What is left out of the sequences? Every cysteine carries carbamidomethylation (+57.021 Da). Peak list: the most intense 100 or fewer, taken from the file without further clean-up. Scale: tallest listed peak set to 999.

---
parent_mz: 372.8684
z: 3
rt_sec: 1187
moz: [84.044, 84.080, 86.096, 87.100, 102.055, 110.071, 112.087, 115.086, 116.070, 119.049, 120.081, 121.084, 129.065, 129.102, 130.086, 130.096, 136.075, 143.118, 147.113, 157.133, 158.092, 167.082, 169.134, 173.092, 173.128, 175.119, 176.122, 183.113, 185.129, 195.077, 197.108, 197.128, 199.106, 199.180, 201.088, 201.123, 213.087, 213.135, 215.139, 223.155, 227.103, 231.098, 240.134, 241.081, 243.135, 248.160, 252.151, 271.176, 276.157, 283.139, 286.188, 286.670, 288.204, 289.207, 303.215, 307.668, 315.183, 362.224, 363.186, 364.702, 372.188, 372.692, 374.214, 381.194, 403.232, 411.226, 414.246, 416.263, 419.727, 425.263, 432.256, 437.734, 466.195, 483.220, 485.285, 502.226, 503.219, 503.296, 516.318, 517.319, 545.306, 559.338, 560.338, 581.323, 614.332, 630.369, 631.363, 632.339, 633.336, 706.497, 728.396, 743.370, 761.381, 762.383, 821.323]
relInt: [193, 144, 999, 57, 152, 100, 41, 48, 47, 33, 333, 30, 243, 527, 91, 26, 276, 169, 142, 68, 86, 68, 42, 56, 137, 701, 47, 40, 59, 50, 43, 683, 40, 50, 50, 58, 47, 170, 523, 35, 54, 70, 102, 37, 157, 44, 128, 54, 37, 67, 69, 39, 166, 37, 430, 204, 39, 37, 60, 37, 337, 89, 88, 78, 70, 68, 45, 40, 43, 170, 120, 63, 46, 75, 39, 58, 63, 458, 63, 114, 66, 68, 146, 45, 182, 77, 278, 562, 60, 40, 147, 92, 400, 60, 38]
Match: EILEEAEKR
Est. probability: 99%
Not ruled out: nothing close
Modified residues: none
Formula: C47H81N13O18
Monoisotopic mass: 1115.5823 Da
Precursor error: +1.0 ppm
Matched intensity: 48%
Bonds covered: 7 of 8
Organism: Toxoplasma gondii
Residues whose order the peaks leave open: E1-I2
Peak assignments:
84.044: imm. E-H2O
84.080: imm. K-NH3
86.096: imm. L/I
87.100: imm. L/I isotope
102.055: a1
112.087: imm. R-NH3
158.092: y1-NH3
173.092: internal EA-CO
175.119: y1
176.122: y1 isotope
201.088: internal EA
215.139: a2
243.135: b2
252.151: y4^2
286.188: y2-NH3
303.215: y2
307.668: y5-H2O^2
381.194: y6^2
414.246: y3-H2O
432.256: y3
437.734: y7^2
485.285: y4-H2O
503.296: y4
614.332: y5-H2O
632.339: y5
633.336: y5 isotope
743.370: y6-H2O
761.381: y6
762.383: y6 isotope

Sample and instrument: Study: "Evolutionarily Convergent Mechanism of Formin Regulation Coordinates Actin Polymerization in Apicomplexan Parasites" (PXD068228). In terms of species, the sample is from Toxoplasma gondii ME49. Sample conditions: strain: ME49; extract: in-gel tryptic digest. Proteins were proteolysed with trypsin. The mass spectrometer was Orbitrap Eclipse.